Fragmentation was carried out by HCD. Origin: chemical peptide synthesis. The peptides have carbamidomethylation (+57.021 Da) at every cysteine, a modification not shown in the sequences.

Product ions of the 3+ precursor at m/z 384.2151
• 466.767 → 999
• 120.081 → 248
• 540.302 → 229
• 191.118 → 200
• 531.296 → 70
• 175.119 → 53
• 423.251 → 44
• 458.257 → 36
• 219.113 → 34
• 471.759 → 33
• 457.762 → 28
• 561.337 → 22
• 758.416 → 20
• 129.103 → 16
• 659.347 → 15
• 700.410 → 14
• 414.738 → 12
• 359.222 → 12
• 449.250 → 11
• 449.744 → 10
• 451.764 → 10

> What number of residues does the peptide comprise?
Peptide length = 10 residues.

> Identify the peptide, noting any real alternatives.
AFSQRSSLVR
Probability correct: 0.99

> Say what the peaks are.
120.081: imm. F, 175.119: y1+, 191.118: a2+, 219.113: b2+, 359.222: y6++, 414.738: y7-NH3++, 423.251: y7++, 457.762: y8-H2O++, 458.257: y8-NH3++, 466.767: y8++, 531.296: y9-H2O++, 540.302: y9++, 561.337: y5+, 700.410: y6-NH3+

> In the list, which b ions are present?
b2.

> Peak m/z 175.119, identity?
The peak at m/z 175.119 is assigned to y1+, which represents the last residue (R), charge 1+.

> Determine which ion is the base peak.
The peak at m/z 466.767 is assigned to y8++, which represents the last 8 residues (SQRSSLVR), charge 2+.